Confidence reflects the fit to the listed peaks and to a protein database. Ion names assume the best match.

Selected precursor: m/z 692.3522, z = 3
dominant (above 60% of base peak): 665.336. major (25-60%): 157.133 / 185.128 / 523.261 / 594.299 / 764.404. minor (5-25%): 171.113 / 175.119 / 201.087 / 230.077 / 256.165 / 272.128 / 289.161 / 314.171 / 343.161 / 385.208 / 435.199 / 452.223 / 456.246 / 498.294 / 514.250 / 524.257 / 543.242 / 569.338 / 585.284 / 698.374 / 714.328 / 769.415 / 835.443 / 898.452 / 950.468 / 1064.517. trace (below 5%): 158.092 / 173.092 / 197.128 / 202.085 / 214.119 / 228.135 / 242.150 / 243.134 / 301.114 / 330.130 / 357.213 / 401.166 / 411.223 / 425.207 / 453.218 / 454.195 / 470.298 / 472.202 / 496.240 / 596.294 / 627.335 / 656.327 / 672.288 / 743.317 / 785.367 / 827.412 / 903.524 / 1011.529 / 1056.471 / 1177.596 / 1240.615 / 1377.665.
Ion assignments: y1 +R = 175.119; y3 +GG = 289.161; y4 +Y = 452.223; y5 +A = 523.261; y6 +A = 594.299; y7 +A = 665.336; y8 +V = 764.404; y9 +A = 835.443; y10 +D = 950.468; y11 +N = 1064.517; y12 +L = 1177.596; y14 +AE = 1377.665; b2 +AI = 185.128; b3 +A = 256.165; b4 +E = 385.208; b5 +L = 498.294; b7 +AE = 698.374; b8 +A = 769.415; b9 +E = 898.452; b10 +L = 1011.529; b12 +ND = 1240.615; y1-NH3 = 158.092; y4-NH3 = 435.199; a2 = 157.133; a4 = 357.213; a5 = 470.298; AV internal = 171.113; AE-CO internal = 173.092; AE internal = 201.087; AAA internal = 214.119; LN internal = 228.135; ND internal = 230.077; AVA internal = 242.150; EL internal = 243.134; NDA internal = 301.114; IAE internal = 314.171; EAE internal = 330.130; LND internal = 343.161; AEAE internal = 401.166; ELND internal = 472.202
Peptide: AIAELAEAELNDAVAAAYGGR, 99%
Modified residues: none
Backbone bonds with an ion: 17 of 20
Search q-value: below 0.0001
From protein: NADP-dependent fused malic enzyme oxidoreductase phosphotransacetylase (maeB, Q1LQ12)
Organism: Cupriavidus metallidurans
Residues the ladder does not order: A1-I2, A6-E7

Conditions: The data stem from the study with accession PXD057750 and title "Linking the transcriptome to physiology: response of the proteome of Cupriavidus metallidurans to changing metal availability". Sampled organism(s): Cupriavidus metallidurans CH34. Sample conditions: medium: Tris-buffered mineral salt medium with sodium gluconate. Enzyme: trypsin. The spectra come from Orbitrap Exploris 480, and fragmentation was by HCD.